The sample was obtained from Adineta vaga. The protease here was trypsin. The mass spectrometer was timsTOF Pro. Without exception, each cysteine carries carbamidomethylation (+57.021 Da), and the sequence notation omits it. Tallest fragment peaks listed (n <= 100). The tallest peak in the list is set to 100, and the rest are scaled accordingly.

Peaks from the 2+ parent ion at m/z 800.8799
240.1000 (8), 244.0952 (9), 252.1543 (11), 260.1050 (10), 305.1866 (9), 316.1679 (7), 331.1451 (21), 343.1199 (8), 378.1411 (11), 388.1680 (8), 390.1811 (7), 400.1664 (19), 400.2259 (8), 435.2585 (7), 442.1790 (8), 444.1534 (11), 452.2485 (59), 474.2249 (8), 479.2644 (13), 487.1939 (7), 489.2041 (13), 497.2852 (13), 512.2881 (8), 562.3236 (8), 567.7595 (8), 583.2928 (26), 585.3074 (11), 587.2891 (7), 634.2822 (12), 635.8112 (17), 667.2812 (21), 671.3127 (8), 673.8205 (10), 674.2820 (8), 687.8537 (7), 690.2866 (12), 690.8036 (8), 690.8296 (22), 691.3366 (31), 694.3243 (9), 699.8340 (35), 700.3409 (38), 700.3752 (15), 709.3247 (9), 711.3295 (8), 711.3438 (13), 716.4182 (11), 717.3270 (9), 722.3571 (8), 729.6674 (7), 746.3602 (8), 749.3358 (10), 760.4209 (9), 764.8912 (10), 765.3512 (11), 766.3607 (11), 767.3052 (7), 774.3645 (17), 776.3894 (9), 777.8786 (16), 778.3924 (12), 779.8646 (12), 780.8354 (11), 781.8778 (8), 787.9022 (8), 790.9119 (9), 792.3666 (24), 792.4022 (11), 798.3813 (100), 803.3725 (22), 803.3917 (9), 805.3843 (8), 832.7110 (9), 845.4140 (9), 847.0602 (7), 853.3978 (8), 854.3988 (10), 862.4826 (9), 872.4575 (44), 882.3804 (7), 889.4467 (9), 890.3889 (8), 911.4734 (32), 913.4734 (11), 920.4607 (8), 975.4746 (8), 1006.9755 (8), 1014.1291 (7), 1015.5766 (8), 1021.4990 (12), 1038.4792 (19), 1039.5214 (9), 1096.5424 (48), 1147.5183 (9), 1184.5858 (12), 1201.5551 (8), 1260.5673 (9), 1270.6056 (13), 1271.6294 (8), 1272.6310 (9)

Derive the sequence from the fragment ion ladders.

Precursor m/z 800.8799, charge 2+, neutral mass 1599.745 Da.

y series, reading in from the C-terminus, initial value water plus a proton (19.018):
y? 305.1866: +286.1688 = a gap of unknown composition
y? 452.2485: +147.0619 = F
y? 583.2928: +131.0443 = M
y? 711.3438: +128.0510 = Q
y? 798.3813: +87.0375 = S
y? 911.4734: +113.0921 = L/I
y? 1039.5214: +128.0480 = Q
y? 1096.5424: +57.0210 = G
y? 1270.6056: +174.0632 = tentatively S + S
Gap between the last y ion and the whole peptide (MH+): 330.15 = a gap of unknown composition

b ladder, read from the N-terminal end, beginning with a proton (1.007):
b? 331.1451: +330.1378 = a gap of unknown composition
b? 690.2866: +359.1415 = a gap of unknown composition
b? 803.3725: +113.0859 = L/I
b? 890.3889: +87.0164 = S

That gives [330.1378][174.0632]GQLSQMF[286.1688]; these steps do not settle the rest. Leu and Ile weigh the same, so both are written L.

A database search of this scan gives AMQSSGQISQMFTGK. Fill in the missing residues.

330.1378 = AMQ (calculated 330.136)
174.0632 = SS (calculated 174.064)
286.1688 = TGK (calculated 286.164)
The peptide's calculated mass is 1599.739 Da.

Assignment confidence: 99%
Labelled peaks:
260.11: internal MQ
305.19: y3
331.15: b3
400.17: b4-H2O
452.25: y4
487.19: b5-H2O
583.29: y5
635.81: y12++
690.29: b7
690.83: y13-H2O++
691.34: y13-NH3++
694.32: y6-NH3
699.83: y13++
700.34: y13++ iso1
711.34: y6
765.35: y14++
792.37: precursor-NH3++
798.38: y7
803.37: b8
890.39: b9
911.47: y8
1021.50: y9-H2O
1039.52: y9
1096.54: y10
1270.61: y12